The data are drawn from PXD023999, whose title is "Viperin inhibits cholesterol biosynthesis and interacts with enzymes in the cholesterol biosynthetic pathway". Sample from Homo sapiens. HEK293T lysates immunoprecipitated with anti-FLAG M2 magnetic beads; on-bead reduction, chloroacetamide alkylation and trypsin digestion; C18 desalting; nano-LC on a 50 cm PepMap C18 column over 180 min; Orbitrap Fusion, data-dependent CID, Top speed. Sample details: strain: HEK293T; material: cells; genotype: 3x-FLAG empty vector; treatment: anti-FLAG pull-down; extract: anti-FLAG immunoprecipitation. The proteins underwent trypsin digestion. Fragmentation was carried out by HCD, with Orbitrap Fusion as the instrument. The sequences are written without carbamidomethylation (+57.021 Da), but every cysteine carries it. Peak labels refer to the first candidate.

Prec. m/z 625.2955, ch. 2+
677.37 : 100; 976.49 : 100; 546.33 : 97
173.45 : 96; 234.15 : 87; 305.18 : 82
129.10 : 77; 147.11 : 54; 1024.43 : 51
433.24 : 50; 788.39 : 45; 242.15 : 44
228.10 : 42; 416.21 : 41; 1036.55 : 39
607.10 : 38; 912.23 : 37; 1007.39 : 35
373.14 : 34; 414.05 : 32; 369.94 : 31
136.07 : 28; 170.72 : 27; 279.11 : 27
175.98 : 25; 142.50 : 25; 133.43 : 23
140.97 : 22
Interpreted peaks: 147.11: y1 +K, 234.15: y2 +S, 305.18: y3 +A, 433.24: y4 +Q, 546.33: y5 +L, 677.37: y6 +M, 976.49: y9 +GNQ, 129.10: y1-H2O, 416.21: y4-NH3, 242.15: internal-LQ
First choice: DGTGNQMLQASK (confidence 0.99)
Modified residues: none; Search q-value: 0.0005; Protein's organism: Homo sapiens; Residues whose order the peaks leave open: D1-T3, G4-Q6